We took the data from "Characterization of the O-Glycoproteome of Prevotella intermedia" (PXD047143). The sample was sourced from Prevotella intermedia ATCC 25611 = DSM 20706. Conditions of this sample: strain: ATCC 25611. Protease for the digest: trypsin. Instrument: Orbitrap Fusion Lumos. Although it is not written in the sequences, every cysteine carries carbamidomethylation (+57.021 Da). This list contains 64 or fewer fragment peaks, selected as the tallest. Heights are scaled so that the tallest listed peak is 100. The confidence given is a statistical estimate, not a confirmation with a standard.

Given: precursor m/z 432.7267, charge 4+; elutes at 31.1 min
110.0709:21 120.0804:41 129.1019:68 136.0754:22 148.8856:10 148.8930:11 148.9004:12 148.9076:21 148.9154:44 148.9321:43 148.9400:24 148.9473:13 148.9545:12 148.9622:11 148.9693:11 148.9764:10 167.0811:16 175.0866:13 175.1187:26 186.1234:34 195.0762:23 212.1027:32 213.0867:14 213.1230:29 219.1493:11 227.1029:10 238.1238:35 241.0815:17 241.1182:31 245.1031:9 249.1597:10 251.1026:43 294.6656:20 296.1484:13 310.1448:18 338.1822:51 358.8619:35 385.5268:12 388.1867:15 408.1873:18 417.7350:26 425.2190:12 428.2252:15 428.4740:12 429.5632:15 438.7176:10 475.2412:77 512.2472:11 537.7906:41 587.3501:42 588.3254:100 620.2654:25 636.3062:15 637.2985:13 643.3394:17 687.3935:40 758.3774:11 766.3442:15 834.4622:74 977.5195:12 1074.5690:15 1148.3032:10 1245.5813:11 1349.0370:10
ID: QEGKPNPE[Methyl]FVLHYR (confidence 90%)
Modifications: methylation on E8; Chemical formula: C79H118N22O22; Intensity explained: 58%; Bonds covered: 9 of 13; Neutral mass: 1726.878 Da; Stretches of unproven order: Q1-K4, P5-N6
Fragment annotation:
* 175.12 = y1
* 338.18 = y2
* 475.24 = y3
* 238.12 = y3++
* 588.33 = y4
* 294.67 = y4++
* 687.39 = y5
* 834.46 = y6
* 417.74 = y6++
* 977.52 = y7
* 1074.57 = y8
* 537.79 = y8++
* 358.86 = y8+++
* 643.34 = y10++
* 241.08 = b2-NH3
* 425.22 = b4-H2O
* 636.31 = b6-H2O
* 637.30 = b6-NH3
* 438.72 = b8-H2O++
* 512.25 = b9-H2O++
* 428.23 = precursor-H2O++++
* 428.47 = precursor-NH3++++
* 186.12 = int(GK)
* 212.10 = int(PN)
* 213.12 = int(PE[Methyl]-CO)
* 241.12 = int(PE[Methyl])
* 388.19 = int(PE[Methyl]F)
* 110.07 = imm H
* 120.08 = imm F
* 136.08 = imm Y